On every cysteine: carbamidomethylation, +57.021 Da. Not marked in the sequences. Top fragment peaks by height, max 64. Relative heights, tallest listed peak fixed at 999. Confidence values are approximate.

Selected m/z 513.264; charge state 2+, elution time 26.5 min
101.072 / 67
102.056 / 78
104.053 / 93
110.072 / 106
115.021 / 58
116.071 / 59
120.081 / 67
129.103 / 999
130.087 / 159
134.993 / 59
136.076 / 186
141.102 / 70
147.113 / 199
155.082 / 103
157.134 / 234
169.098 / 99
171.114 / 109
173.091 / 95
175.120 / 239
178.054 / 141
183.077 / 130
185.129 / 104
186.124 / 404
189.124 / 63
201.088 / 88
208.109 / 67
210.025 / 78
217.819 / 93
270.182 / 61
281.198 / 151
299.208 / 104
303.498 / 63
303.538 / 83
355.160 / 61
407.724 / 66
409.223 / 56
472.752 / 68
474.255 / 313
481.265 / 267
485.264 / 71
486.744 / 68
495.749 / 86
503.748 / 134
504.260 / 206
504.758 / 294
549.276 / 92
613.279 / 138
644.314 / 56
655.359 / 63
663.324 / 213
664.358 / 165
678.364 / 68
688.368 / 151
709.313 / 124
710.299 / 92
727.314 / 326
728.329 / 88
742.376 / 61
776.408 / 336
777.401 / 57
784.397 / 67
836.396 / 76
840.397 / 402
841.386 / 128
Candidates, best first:
1) GKLNGM(+15.99)SFR (prob. 98%)
Monoisotopic mass: 1024.5124 Da; Backbone bonds with an ion: 5 of 8; Observed mass: 1024.513 Da; Order not fixed by the main ion series: G1-K2, G5-M6, S7-F8
What each peak is: {"104.053": "imm(M)", "120.081": "imm(F)", "169.098": "b2-NH3", "175.120": "y1", "186.124": "b2", "281.198": "b3-H2O", "299.208": "b3", "355.160": "y6-H2O 2+", "409.223": "y3", "481.265": "prec-CH4SO 2+", "504.260": "prec-H2O 2+", "504.758": "prec-NH3 2+", "549.276": "y5-CH4SO", "613.279": "y5", "663.324": "y6-CH4SO", "709.313": "y6-H2O", "710.299": "y6-NH3", "727.314": "y6", "776.408": "y7-CH4SO", "840.397": "y7"}

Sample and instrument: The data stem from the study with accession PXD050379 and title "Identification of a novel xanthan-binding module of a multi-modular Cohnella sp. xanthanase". Species of origin: Cohnella sp. Conditions of this sample: strain: 56 VKM B-36720; genome: JAZDQE000000000; material: culture supernatant (secretome); extract: in-gel tryptic digest. Proteins were cut into peptides with trypsin. Acquisition: HCD on Q Exactive HF.